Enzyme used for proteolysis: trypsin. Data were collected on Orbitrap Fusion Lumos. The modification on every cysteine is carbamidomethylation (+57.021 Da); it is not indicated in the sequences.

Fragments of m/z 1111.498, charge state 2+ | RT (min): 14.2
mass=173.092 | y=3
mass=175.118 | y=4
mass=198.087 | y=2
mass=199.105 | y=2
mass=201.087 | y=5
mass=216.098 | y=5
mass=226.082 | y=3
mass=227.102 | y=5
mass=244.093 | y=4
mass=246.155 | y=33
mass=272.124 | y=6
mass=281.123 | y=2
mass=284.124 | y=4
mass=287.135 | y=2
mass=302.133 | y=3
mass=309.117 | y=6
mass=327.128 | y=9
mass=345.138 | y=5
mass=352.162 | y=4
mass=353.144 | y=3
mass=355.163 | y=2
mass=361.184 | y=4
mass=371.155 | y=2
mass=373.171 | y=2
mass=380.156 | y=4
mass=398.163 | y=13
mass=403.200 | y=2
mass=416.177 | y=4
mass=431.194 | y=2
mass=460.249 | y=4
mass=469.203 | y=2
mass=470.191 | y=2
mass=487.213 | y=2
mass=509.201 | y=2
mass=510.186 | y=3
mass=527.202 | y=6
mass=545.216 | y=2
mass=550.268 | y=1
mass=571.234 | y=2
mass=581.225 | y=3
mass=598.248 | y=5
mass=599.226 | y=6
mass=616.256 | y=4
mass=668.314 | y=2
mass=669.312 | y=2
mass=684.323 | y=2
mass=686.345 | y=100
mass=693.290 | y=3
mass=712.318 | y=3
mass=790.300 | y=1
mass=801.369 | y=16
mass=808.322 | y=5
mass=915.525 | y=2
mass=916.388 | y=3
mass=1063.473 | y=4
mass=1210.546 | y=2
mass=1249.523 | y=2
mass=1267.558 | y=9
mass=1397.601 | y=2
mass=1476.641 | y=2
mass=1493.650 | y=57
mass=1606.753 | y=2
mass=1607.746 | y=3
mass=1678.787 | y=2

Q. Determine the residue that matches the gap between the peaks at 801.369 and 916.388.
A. Observed difference: 115.019. Matching residue: aspartate (D). Residue mass: 115.027.

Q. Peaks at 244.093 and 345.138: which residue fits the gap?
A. The difference is 101.045, which corresponds to threonine (T), residue mass 101.048.

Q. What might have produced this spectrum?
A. ENTAEALPEGFFDDPEVDAR
Probability correct: 99%

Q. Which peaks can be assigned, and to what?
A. 686.35 y6, 1493.65 y13, 246.16 y2, 801.37 y7, 398.16 b4-H2O, 1267.56 y11, 327.13 b3-H2O, 272.12 internal AEA, 599.23 b6-NH3, 527.20 b5-H2O, 598.25 b6-H2O, 216.10 a2, 227.10 internal PE, 201.09 internal AE, 345.14 b3, 1063.47 y9, 284.12 internal PEG, 616.26 b6, 244.09 b2, 460.25 y4, 416.18 b4, 175.12 y1, 361.18 y3, 352.16 internal GFF, 1607.75 y14+i, 302.13 internal TAE, 693.29 internal PEGFFD, 712.32 b7-NH3, 226.08 b2-H2O, 173.09 internal TA, 916.39 y8, 431.19 internal PEGF, 373.17 internal TAEA, 545.22 b5, 1606.75 y14, 669.31 y6-NH3, 287.14 internal NTA, 1476.64 y13-NH3, 1210.55 y10, 199.11 internal PE-CO

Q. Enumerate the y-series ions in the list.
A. y1, y2, y3, y4, y6, y7, y8, y9, y10, y11, y13 and y14.

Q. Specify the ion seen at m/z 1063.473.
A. The peak at m/z 1063.473 is the ion y9, which here means the last 9 residues (FDDPEVDAR), charge 1+.